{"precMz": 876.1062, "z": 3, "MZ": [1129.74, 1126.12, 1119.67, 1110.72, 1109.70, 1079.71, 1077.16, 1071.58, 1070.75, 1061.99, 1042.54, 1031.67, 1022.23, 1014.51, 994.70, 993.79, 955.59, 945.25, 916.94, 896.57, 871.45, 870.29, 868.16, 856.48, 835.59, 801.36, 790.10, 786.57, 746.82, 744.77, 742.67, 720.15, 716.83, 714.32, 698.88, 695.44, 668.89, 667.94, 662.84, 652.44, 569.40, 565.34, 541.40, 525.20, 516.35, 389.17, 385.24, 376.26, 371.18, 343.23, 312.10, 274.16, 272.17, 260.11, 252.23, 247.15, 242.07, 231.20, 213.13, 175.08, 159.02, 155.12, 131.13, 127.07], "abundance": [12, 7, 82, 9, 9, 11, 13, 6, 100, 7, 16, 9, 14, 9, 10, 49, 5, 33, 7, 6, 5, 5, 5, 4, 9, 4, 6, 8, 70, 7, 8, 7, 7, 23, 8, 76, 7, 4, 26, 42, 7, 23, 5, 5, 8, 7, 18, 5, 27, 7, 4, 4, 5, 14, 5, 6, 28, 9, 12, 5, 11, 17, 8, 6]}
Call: SATEPGPPGYSVSPAVPGRS(ph)PGLPIR, almost certain, 99%
Mods: phosphorylation on S20
Molecular formula: C113H181N32O38P
Share of listed intensity explained: 76%
Observed mass: 2625.297 Da
Explained peaks: 1070.75: y22-H3PO4²⁺ or y21²⁺ | 1119.67: y22²⁺ | 695.44: y20³⁺ | 746.82: y22³⁺ | 993.79: y19²⁺ or y20-H3PO4²⁺ | 652.44: y6 | 945.25: y19-H3PO4²⁺ or y18²⁺ | 242.07: b3-H2O | 371.18: b4-H2O | 714.32: y21³⁺ or y22-H3PO4³⁺ | 565.34: y10²⁺ | 385.24: y3 | 1042.54: y20²⁺ | 1022.23: y21-H3PO4²⁺ | 260.11: b3 | 1129.74: y10 | 159.02: b2 | 835.59: y16²⁺ | 1031.67: y10-H3PO4 | 1014.51: y9-H2O | 1110.72: y22-H2O²⁺ | 698.88: y13²⁺ | 131.13: a2 | 786.57: y16-H3PO4²⁺ | 516.35: y10-H3PO4²⁺ | 389.17: b4 | 1061.99: y21-H2O²⁺ | 916.94: y17²⁺ | 896.57: y18-H3PO4²⁺ | 868.16: y17-H3PO4²⁺ | 175.08: y1 | 525.20: b6-H2O | 801.36: y7-H2O

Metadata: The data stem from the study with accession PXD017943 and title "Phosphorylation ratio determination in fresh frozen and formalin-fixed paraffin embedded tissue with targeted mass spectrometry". The sample was sourced from Homo sapiens. The sample: material: fresh frozen brain tissue; clinical group: glioblastoma multiforme. The peptides were measured on Orbitrap Fusion Lumos. Expect fragment mass errors of up to 0.5 m/z.